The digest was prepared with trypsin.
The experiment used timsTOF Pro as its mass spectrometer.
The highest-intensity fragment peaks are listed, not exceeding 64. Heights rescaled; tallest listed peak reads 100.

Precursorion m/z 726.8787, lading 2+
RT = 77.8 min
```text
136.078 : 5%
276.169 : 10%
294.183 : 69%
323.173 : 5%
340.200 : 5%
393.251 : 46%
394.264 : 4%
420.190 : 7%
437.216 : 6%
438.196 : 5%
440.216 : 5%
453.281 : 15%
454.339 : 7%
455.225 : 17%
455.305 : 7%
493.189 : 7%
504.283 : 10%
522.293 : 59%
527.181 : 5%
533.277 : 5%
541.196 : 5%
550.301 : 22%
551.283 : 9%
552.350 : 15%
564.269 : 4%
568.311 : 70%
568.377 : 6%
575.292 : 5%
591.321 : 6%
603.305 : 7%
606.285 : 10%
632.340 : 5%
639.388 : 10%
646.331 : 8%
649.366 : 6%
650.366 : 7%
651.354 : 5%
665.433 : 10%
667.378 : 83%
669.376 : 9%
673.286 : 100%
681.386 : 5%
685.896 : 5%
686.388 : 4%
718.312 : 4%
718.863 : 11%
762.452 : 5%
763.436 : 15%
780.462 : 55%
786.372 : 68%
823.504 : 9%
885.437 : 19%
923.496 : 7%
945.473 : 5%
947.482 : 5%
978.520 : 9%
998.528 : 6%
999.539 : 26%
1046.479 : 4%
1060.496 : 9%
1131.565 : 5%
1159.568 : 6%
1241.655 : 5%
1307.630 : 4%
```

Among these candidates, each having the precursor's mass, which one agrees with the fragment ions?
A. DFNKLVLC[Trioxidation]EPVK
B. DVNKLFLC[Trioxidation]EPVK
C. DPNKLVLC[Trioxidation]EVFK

C (DPNKLVLC[Trioxidation]EVFK).

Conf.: 90%
Interpreted peaks: {"y2": 294.183, "y3": 393.251, "y4": 522.293, "y5": 673.286, "y6": 786.372, "y7": 885.437, "y8": 998.528, "b4": 455.225, "b5": 568.311, "b6": 667.378, "b7": 780.462, "b9": 1060.496, "b10": 1159.568, "y2-H2O": 276.169, "y4-H2O": 504.283, "b4-H2O": 437.216, "b4-NH3": 438.196, "b5-H2O": 550.301, "b5-NH3": 551.283, "b6-H2O": 649.366, "b7-H2O": 762.452, "b7-NH3": 763.436, "PNK internal": 340.200, "PNKL internal": 453.281, "KLVL internal": 454.339, "C[Trioxidation]EVF internal": 527.181, "PNKLV internal": 552.350, "PNKLVL internal": 665.433}